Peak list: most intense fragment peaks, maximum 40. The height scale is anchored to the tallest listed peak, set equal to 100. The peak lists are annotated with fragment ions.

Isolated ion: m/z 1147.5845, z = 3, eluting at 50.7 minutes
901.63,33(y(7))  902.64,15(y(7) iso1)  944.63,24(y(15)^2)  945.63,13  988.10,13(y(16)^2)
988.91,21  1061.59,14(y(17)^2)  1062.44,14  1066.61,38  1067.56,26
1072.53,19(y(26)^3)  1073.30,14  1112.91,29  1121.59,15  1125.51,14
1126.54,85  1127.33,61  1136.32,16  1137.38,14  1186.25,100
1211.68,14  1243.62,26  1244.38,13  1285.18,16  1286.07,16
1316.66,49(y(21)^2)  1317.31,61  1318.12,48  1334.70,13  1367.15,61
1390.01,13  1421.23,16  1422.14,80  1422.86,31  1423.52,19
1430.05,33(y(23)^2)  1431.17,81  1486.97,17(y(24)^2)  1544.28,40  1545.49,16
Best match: ILQNIQVFDFTFSPEEM[Oxidation]KQLDALNKNWR
Confidence: fairly high, 90%
Could also be: n/a
Mods: oxidation on M17
Formula: C156H238N40O46S
Monoisotopic mass: 3439.7235 Da
Explained intensity: 17%
Cleavages seen: 8 of 27
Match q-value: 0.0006
Protein match: Aldo-keto reductase family 1 member A1 (Akr1a1, Q9JII6)
Species: Mus musculus
Measured neutral mass: 3439.732 Da
Residues the ladder does not order: Q3-N4, Q6-V7, F8-T11, P14-D21, A22-R28

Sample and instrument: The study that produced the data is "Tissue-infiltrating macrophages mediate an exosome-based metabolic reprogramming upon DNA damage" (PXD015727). Species sampled: Mus musculus. enzyme=trypsin. The instrument used was LTQ Orbitrap. Fragments were measured at unit resolution, so match them within 0.5 m/z.